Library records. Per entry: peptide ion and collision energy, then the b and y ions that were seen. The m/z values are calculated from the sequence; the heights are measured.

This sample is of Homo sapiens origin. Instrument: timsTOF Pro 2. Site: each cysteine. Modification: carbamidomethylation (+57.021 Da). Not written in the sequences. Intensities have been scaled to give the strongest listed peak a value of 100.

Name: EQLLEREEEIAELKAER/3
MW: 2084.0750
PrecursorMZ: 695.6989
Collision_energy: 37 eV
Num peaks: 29
258.108 61 b2
371.193 20 b3
373.214 31 y6²⁺
375.199 56 y3
408.732 87 y7²⁺
465.274 40 y8²⁺
503.294 48 y4
578.778 60 b9²⁺
594.317 59 y10²⁺
616.378 58 y5
635.320 45 b10²⁺
670.838 91 b11²⁺
735.360 36 b12²⁺
736.889 53 y12²⁺
745.420 65 y6
801.410 63 y13²⁺
816.457 100 y7
857.952 47 y14²⁺
898.463 35 b7
914.494 77 y15²⁺
929.541 63 y8
955.989 49 b16²⁺
978.523 36 y16²⁺
1027.505 27 b8
1058.584 30 y9
1156.548 33 b9
1187.627 33 y10
1269.632 28 b10
1582.796 24 b13

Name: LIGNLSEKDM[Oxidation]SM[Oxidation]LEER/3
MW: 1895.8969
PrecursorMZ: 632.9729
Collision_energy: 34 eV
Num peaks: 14
304.162 42 y2
398.240 55 b4
433.204 57 y3
511.324 52 b5
546.288 70 y4
650.281 74 y10²⁺
676.315 100 b12²⁺
693.324 39 y5
750.339 54 y12²⁺
807.361 24 y13²⁺
835.872 45 y14²⁺
892.414 63 y15²⁺
1042.418 52 y8
1386.588 41 y11

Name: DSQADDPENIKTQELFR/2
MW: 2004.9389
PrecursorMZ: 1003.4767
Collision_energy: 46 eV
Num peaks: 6
564.314 41 y4
632.216 90 b6
692.373 64 y5
793.420 100 y6
921.515 84 y7
1374.738 48 y11

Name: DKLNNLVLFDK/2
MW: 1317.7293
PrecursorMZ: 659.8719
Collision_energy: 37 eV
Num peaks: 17
244.129 28 b2
262.140 49 y2
357.213 45 b3
409.208 100 y3
471.256 35 b4
522.292 73 y4
585.299 34 b5
621.361 77 y5
698.383 36 b6
734.445 36 y6
797.452 35 b7
848.488 59 y7
910.536 22 b8
962.531 84 y8
1057.604 29 b9
1075.615 63 y9
1172.631 34 b10

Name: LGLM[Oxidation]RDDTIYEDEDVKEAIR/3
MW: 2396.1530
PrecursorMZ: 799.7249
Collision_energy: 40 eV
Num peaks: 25
284.197 68 b3
308.692 30 y5²⁺
358.227 97 y6²⁺
480.261 82 y8²⁺
488.283 76 y4
597.795 44 b10²⁺
602.296 60 y10²⁺
616.378 68 y5
683.828 100 y11²⁺
715.446 40 y6
719.830 68 b12²⁺
817.387 65 b7
830.473 49 y7
841.864 100 b14²⁺
918.435 58 b8
959.516 70 y8
1019.967 57 b17²⁺
1031.519 93 b9
1074.543 38 y9
1114.031 65 y18²⁺
1194.582 46 b10
1203.585 51 y10
1323.625 37 b11
1366.649 62 y11
1438.652 76 b12

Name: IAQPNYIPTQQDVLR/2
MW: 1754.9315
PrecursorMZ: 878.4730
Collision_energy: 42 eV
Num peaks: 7
175.119 13 y1
630.357 66 y5
800.430 92 b7
956.516 100 y8
998.531 69 b9
1069.600 63 y9
1443.759 72 y12

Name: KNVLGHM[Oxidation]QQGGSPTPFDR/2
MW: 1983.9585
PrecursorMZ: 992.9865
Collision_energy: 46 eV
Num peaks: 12
437.214 57 y3
455.298 24 b4
512.319 100 b5
534.267 53 y4
649.378 46 b6
732.367 63 y6
819.400 56 y7
876.421 43 y8
933.442 40 y9
1061.501 43 y10
1189.560 34 y11
1451.706 23 b14

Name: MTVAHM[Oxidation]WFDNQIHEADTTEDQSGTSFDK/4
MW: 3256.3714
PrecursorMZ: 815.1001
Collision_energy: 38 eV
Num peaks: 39
262.140 20 y2
327.658 37 y6²⁺
371.174 48 y7²⁺
409.208 37 y3
435.204 4 y8²⁺
437.191 37 b7²⁺
492.717 44 y9²⁺
496.240 35 y4
510.725 75 b8²⁺
557.238 11 y10²⁺
568.239 40 b9²⁺
597.288 62 y5
625.260 44 b10²⁺
654.309 100 y6
658.286 38 y12²⁺
687.295 32 b6
689.289 54 b11²⁺
741.341 54 y7
814.361 41 b13²⁺
869.400 32 y8
873.375 38 b7
878.882 21 b14²⁺
914.401 32 b15²⁺
940.911 52 y17²⁺
971.914 61 b16²⁺
984.427 56 y9
1004.940 34 y18²⁺
1020.443 43 b8
1022.438 44 b17²⁺
1072.962 48 b18²⁺
1113.469 29 y10
1135.470 22 b9
1137.483 27 b19²⁺
1194.997 42 b20²⁺
1214.517 34 y11
1259.026 40 b21²⁺
1286.049 32 y22²⁺
1490.656 20 b12
1501.629 19 y14

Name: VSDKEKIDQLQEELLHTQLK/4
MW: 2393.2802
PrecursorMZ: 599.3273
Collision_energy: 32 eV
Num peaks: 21
260.197 70 y2
344.187 77 b6²⁺
370.227 64 y6²⁺
489.303 35 y4
491.290 88 y8²⁺
559.272 71 b5
619.841 45 y10²⁺
626.362 100 y5
676.383 75 y11²⁺
687.367 41 b6
707.365 63 b12²⁺
739.446 82 y6
771.886 88 b13²⁺
828.428 55 b14²⁺
852.530 26 y7
915.478 15 b8
918.515 51 y15²⁺
981.573 24 y8
1043.537 9 b9
1068.053 55 b18²⁺
1110.615 46 y9